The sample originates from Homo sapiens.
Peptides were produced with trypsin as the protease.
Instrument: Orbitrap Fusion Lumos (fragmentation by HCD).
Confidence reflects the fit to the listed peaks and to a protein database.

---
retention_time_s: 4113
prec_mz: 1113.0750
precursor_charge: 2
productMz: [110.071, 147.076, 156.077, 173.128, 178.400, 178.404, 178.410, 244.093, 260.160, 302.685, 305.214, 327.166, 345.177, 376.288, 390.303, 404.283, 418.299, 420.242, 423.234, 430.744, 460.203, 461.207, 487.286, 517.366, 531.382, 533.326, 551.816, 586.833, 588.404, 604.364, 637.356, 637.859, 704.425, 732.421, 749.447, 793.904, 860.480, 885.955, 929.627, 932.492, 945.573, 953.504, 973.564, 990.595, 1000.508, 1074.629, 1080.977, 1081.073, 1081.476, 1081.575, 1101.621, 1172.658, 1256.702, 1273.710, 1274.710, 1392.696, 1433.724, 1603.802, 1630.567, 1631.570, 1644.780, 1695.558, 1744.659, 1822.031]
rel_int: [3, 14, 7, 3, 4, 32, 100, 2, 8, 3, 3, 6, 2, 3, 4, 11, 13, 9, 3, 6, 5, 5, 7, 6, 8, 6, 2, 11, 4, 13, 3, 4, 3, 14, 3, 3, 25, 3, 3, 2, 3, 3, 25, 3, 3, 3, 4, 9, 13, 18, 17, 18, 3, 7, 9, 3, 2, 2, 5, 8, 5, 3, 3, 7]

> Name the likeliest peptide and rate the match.
(tmtpro)-DIAQQLQATC(cam)TSLGSSIQ
Confidence: 99%

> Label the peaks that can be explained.
147.076,y1 +Q
260.160,y2 +I
420.242,b1 +(tmtpro)-D
533.326,b2 +I
604.364,b3 +A
732.421,b4 +Q
860.480,b5 +Q
973.564,b6 +L
1101.621,b7 +Q
1172.658,b8 +A
1273.710,b9 +T
1603.802,b12-H2O
704.425,a4
945.573,a6
345.177,internal SLGS
305.214,tag ion
1274.710,b9 M+1

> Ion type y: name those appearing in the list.
y1 and y2.